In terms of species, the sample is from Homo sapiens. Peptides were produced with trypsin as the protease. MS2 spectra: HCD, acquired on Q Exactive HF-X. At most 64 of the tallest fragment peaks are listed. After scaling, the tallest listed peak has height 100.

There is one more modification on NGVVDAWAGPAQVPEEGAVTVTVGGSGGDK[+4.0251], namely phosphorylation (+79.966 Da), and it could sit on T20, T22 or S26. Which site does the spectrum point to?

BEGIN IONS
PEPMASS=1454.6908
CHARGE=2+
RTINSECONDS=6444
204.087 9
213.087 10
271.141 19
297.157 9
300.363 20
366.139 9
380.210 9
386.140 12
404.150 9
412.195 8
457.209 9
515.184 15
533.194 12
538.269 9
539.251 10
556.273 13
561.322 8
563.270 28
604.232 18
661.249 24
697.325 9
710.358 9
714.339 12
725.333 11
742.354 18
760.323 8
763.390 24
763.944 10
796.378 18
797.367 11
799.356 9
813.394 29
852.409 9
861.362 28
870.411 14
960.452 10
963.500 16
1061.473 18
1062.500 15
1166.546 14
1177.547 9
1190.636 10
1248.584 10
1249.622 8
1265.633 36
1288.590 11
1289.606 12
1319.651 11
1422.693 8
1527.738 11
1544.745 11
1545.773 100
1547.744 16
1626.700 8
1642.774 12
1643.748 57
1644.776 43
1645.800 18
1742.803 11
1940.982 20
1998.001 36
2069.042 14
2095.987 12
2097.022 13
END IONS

Take y6 at 604.232, y7 at 661.249 and y8 at 760.323: this evidence fits S26 and not T22. Agreement with y6 at 604.232, y7 at 661.249 and y9 at 861.362 is found for S26 but not for T20. It is on S26, making the peptide NGVVDAWAGPAQVPEEGAVTVTVGGS[+79.9663]GGDK[+4.0251].

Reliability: very strong
Marked peaks:
* 271.141 = b3
* 297.157 = internal PAQ
* 380.210 = y4
* 412.195 = internal WAGP
* 538.269 = b6-H2O
* 539.251 = b6-NH3
* 556.273 = b6
* 563.270 = y7-H3PO4
* 604.232 = y6
* 661.249 = y7
* 725.333 = b7-NH3
* 742.354 = b7
* 760.323 = y8
* 763.390 = y9-H3PO4
* 796.378 = b8-NH3
* 813.394 = b8
* 852.409 = b9-H2O
* 861.362 = y9
* 870.411 = b9
* 960.452 = y10
* 963.500 = y11-H3PO4
* 1061.473 = y11
* 1166.546 = b12
* 1190.636 = y14-H3PO4
* 1248.584 = b13-NH3
* 1265.633 = b13
* 1288.590 = y14
* 1319.651 = y15-H3PO4
* 1545.773 = y17-H3PO4
* 1626.700 = y17-NH3
* 1643.748 = y17
* 1742.803 = y18
* 1940.982 = y21-H3PO4
* 1998.001 = y22-H3PO4
* 2069.042 = y23-H3PO4
* 2095.987 = y22